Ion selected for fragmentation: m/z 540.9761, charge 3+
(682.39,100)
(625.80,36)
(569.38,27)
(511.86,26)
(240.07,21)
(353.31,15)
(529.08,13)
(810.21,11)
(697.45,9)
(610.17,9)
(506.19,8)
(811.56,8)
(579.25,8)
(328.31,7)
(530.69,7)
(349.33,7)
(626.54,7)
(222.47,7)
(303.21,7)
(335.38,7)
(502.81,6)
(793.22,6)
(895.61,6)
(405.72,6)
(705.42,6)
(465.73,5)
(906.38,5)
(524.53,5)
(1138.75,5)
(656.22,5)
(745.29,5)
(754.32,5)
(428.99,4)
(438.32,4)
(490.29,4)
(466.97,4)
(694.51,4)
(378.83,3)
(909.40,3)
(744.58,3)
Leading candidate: EKILDLVISC[+57.0215]FKR (confidence 0.99)
Mods: carbamidomethylation on C10; Formula: C73H125N19O20S; Calculated monoisotopic mass: 1619.9069 Da; Error: -0.3 ppm; Bonds covered: 9 of 12; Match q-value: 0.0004; Protein: Histidine--tRNA ligase, mitochondrial (HARS2, P49590); Position in protein: 75-87; Organism: Homo sapiens; Order not fixed by the main ion series: E1-K2, C10-F11, K12-R13
Interpreted peaks:
- b2-H2O, 240.07
- y2, 303.21
- y5++, 349.33
- b3-H2O, 353.31
- y6++, 405.72
- y8-H2O++, 502.81
- b9++, 506.19
- y8++, 511.86
- y9++, 569.38
- y4, 610.17
- y10++, 625.80
- y11++, 682.39
- b6-H2O, 694.51
- y5, 697.45
- y6, 810.21
- b7, 811.56
- y7, 909.40

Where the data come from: The sample analysed here came from Homo sapiens. Sample details: material: cultured cells; health: colorectal cancer; mixed cell lines: SW480 (non-metastatic) and SW620 (metastatic). For digestion, trypsin was used. These spectra were measured on LTQ Orbitrap Velos. Fragment masses are of low resolution, good to about 0.5 m/z.